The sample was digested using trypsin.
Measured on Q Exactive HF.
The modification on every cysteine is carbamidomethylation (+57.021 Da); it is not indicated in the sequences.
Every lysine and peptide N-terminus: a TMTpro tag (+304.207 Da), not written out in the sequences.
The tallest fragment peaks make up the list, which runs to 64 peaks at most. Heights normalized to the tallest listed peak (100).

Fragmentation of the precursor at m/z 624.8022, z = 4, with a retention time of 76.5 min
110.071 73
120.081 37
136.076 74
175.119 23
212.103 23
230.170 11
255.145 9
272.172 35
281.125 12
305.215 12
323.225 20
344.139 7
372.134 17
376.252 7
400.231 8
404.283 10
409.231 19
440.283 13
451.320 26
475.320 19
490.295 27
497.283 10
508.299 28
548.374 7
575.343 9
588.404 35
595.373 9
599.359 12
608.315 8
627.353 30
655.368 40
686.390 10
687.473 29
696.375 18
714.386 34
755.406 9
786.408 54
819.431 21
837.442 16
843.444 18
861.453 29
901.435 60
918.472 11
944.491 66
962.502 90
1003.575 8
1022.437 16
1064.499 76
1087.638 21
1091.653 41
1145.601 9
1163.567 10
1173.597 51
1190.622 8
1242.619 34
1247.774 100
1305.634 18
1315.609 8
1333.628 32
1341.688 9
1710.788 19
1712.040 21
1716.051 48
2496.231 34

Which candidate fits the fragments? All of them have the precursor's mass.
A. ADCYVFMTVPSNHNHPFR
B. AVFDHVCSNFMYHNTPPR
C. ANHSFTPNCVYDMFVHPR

C, which is ANHSFTPNCVYDMFVHPR. A count of matched b and y ions gives 3 for A, 5 for B and 18 for C.

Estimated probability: 99%
Labelled peaks: 962.502 = b(6)+ | 1064.499 = y(8)+ | 136.076 = imm Y | 110.071 = imm H | 944.491 = b(6)-H2O+ | 901.435 = y(7)+ | 786.408 = y(6)+ | 1173.597 = b(8)+ | 655.368 = y(5)+ | 120.081 = imm F | 272.172 = y(2)+ | 714.386 = b(4)+ | 1333.628 = b(9)+ | 627.353 = b(3)+ | 861.453 = b(5)+ | 508.299 = y(4)+ | 490.295 = b(2)+ | 212.103 = internal-PN | 175.119 = y(1)+ | 409.231 = y(3)+ | 1710.788 = b(12)+ | 1305.634 = a(9)+ | 843.444 = b(5)-H2O+ | 696.375 = b(4)-H2O+ | 372.134 = internal-PNC | 305.215 = whole tag | 599.359 = a(3)+ | 686.390 = a(4)+ | 1163.567 = y(9)+ | 255.145 = y(2)-NH3+ | 1145.601 = a(8)+ | 1315.609 = b(9)-H2O+ | 376.252 = b(1)+